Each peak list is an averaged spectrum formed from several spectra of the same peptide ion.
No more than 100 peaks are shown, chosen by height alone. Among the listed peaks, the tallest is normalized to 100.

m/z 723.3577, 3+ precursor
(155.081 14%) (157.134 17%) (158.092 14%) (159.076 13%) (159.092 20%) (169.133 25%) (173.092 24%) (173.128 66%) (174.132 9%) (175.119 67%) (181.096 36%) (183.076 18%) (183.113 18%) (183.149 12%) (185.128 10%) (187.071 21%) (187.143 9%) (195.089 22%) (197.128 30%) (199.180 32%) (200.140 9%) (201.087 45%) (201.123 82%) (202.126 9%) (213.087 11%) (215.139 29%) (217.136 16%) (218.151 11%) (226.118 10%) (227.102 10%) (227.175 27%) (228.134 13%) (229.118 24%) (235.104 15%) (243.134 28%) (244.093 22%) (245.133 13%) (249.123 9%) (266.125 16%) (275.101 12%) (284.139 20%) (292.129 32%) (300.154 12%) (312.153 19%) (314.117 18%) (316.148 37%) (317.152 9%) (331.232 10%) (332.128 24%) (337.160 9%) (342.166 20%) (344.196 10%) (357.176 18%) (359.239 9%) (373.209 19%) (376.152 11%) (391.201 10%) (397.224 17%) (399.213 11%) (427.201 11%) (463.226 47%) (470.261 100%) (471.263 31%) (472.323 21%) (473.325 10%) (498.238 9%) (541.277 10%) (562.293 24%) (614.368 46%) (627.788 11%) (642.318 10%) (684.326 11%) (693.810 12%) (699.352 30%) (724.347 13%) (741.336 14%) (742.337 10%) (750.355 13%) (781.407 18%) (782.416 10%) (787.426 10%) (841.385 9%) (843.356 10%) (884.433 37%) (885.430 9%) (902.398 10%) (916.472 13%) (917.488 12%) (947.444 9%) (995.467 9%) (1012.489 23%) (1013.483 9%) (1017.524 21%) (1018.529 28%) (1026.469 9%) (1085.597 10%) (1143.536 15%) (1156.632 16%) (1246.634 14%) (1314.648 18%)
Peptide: E[Glu->pyro-Glu]AM[Oxidation]LLLLDQMQGQHVGSGSR, 90%; alternatively E[Glu->pyro-Glu]AMLLLLDQM[Oxidation]QGQHVGSGSR, 5%
PTMs: cyclisation to pyroglutamate on E1 and oxidation on M3 | Matched intensity: 26% | Protein: HTH-type transcriptional repressor CytR (cytR, P0ACN7) | Position in protein: 306-325 | Stretches of unproven order: E1-A2, M3-L6, D8-Q9, G12-Q13, G16-S19
Ion assignments for the first candidate: y1 (175.119); y5 (463.226); y6 (562.293); y7 (699.352); y9 (884.433); y10 (1012.489); y11 (1143.536); y13++ (693.810); y14++ (750.355); b2 (183.076); y1-NH3 (158.092); y10-NH3 (995.467); y10-NH3++ (498.238); y12-NH3++ (627.788); a2 (155.081); internal LDQ (357.176); internal LLDQ (470.261); internal LLDQ M+1 (471.263); y9 M+1 (885.430); y10 M+1 (1013.483)

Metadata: Sample from Escherichia coli. Peptide fragmentation: HCD.